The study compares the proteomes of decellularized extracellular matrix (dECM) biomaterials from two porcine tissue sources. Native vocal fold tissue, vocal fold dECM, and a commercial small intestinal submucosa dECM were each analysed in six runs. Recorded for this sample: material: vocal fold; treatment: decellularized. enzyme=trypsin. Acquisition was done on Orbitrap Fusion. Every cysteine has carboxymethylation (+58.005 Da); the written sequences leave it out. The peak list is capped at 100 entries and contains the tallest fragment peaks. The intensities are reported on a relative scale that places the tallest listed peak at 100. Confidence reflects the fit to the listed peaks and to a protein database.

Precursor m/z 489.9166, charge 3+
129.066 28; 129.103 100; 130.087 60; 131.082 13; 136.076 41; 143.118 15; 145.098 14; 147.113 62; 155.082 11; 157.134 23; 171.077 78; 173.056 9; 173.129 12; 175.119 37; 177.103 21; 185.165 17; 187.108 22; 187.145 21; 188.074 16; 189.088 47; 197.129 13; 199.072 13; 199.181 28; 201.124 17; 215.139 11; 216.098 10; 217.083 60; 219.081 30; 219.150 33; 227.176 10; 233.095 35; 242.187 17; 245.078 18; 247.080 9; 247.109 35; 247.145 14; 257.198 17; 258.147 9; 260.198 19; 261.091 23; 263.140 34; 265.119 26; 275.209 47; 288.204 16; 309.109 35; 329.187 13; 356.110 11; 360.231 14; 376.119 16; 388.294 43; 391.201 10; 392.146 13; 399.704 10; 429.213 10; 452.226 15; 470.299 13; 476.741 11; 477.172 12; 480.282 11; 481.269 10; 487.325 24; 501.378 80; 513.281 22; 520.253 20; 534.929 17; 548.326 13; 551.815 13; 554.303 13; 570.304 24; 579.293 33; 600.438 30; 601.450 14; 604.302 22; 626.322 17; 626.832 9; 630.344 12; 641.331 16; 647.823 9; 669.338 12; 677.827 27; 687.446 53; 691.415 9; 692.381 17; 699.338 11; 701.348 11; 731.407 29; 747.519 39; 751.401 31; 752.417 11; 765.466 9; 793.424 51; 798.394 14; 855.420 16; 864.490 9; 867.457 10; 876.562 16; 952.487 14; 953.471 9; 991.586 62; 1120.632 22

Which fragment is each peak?
129.103 y1-H2O
130.087 y1-NH3
147.113 y1
189.088 a2
199.072 b2-H2O
217.083 b2
257.198 y2-H2O
275.209 y2
360.231 FVI internal
376.119 DME internal
388.294 y3
392.146 N(deam)EF internal
477.172 b4
501.378 y4
551.815 y9-H2O^2+
747.519 y6
876.562 y7
991.586 y8
1120.632 y9

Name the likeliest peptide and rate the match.
TDMEN(deam)EFVIIKK
Assignment confidence: near certain, 99%

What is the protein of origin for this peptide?
Keratin, type II cytoskeletal 8 (KRT4, A0A8D0U081), residues 173 to 184 (other genes whose proteins hold it: 12).

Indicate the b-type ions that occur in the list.
b2 and b4.

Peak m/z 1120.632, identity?
The ion y9 accounts for m/z 1120.632: the last 9 residues (ENEFVIIKK), charge 1+.